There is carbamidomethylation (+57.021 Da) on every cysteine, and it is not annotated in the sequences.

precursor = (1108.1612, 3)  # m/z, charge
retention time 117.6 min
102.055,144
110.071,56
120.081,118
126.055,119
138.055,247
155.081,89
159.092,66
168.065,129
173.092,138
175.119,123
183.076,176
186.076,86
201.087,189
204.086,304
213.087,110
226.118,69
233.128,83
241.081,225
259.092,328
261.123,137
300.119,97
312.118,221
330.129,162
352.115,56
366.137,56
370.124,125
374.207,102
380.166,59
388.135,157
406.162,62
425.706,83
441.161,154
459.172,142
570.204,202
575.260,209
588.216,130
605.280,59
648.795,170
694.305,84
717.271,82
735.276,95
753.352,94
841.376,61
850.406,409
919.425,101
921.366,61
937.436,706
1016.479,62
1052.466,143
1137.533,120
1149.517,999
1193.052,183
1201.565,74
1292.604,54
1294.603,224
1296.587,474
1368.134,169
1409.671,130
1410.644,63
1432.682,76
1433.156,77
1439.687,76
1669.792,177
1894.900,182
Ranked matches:
#1 EAEEEFWQNQHPQPYIFPDSPGGTSFER | 99%
Monoisotopic mass: 3321.4639 Da; Matched intensity: 84%; Bond coverage: 19 of 27; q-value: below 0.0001; Source protein: NADH dehydrogenase [ubiquinone] 1 beta subcomplex subunit 9 (Ndufb9, Q9CQJ8); Protein's organism: Mus musculus; Measured neutral mass: 3321.462 Da
Identified fragments:
102.055,144 a1
110.071,56 immonium H
120.081,118 immonium F
126.055,119 unassigned
138.055,247 unassigned
155.081,89 int(PG)
159.092,66 immonium W
168.065,129 unassigned
173.092,138 a2
175.119,123 y1
183.076,176 b2-H2O
186.076,86 unassigned
201.087,189 b2
204.086,304 unassigned
213.087,110 int(PD)
226.118,69 y3++
233.128,83 unassigned
241.081,225 int(EE-H2O)
259.092,328 int(EE)
261.123,137 y4-NH3++
300.119,97 int(PDS)
312.118,221 b3-H2O
330.129,162 b3
352.115,56 unassigned
366.137,56 unassigned
370.124,125 int(EEE-H2O)
374.207,102 int(PYI)
380.166,59 int(NQH)
388.135,157 int(EEE)
406.162,62 int(EEF)
425.706,83 y8++
441.161,154 b4-H2O
459.172,142 b4
570.204,202 b5-H2O
575.260,209 y11++
588.216,130 b5
605.280,59 unassigned
648.795,170 y12++
694.305,84 unassigned
717.271,82 b6-H2O
735.276,95 b6
753.352,94 y7
841.376,61 unassigned
850.406,409 y8
919.425,101 y9-H2O
921.366,61 b7
937.436,706 y9
1016.479,62 y18++
1052.466,143 y10
1137.533,120 y20++
1149.517,999 y11
1193.052,183 y21-NH3++
1201.565,74 y21++
1292.604,54 unassigned
1294.603,224 y22++
1296.587,474 y12
1368.134,169 y23++
1409.671,130 y13
1410.644,63 unassigned
1432.682,76 unassigned
1433.156,77 unassigned
1439.687,76 unassigned
1669.792,177 y15
1894.900,182 y17

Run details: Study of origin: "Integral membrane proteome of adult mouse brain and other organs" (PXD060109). The sample derives from Mus musculus. Sample details: genotype: wild type; material: forebrain; extract: integral membrane fraction (carbonate-extracted); time: adult. Enzymatic digestion was performed using trypsin.